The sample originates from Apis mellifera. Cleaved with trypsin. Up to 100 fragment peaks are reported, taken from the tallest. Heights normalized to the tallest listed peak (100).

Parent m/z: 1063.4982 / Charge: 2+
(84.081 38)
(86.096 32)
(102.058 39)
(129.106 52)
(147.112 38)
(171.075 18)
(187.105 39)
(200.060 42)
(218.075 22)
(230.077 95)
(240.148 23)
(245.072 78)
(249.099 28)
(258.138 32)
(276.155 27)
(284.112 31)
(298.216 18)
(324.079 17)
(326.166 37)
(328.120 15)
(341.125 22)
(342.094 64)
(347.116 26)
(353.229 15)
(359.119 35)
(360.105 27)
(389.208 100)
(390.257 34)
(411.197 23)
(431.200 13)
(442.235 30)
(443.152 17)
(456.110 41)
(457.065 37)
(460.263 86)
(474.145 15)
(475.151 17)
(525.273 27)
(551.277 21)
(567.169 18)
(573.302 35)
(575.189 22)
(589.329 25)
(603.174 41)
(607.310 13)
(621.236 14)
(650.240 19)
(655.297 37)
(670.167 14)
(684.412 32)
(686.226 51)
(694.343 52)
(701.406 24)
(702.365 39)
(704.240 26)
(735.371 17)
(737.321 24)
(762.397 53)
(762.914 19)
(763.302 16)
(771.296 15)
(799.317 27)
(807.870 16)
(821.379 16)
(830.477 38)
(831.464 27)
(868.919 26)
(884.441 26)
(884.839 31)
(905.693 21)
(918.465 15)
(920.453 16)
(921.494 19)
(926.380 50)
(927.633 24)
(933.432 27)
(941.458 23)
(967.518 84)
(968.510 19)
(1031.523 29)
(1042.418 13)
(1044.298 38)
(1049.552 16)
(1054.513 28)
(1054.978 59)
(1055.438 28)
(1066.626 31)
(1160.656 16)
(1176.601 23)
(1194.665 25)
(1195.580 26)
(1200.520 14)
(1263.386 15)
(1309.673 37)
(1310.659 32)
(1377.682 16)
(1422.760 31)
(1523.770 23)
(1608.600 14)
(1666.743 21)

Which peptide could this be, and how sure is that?
DENDETIDQVHEQLALEK
Chance of being right: 99%

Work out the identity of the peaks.
Imm-K-NH3 (84.081), Imm-L/I (86.096), y1 (147.112), b2 (245.072), y2-H2O (258.138), y2 (276.155), int LAL (298.216), b3-NH3 (342.094), b3 (359.119), int EQLA (442.235), y4 (460.263), b4 (474.145), y9-NH3++ (525.273), a5 (575.189), y10-NH3++ (589.329), b5 (603.174), y6-NH3 (684.412), b6-H2O (686.226), y6 (701.406), b6 (704.240), y13++ (762.397), b7-H2O (799.317), y7 (830.477), y15++ (884.441), y16++ (941.458), y8 (967.518), y8 isotope (968.510), b9-H2O (1042.418), y9-NH3 (1049.552), precursor-H2O++ (1054.513), precursor-NH3++ (1054.978), y9 (1066.626), y10-H2O (1176.601), y10 (1194.665), y11 (1309.673), y11 isotope (1310.659), y12 (1422.760), y13 (1523.770), b14 (1666.743)

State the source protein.
Uncharacterized protein LOC102655436 (LOC102655436, A0A7M7MSH4), residues 1048 to 1065.

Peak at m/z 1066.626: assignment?
m/z 1066.626 is identified as y9, representing the last 9 residues (VHEQLALEK), charge 1+.

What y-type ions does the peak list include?
y1, y2, y4, y6, y7, y8, y9, y10, y11, y12, y13, y15 and y16.

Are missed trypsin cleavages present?
None.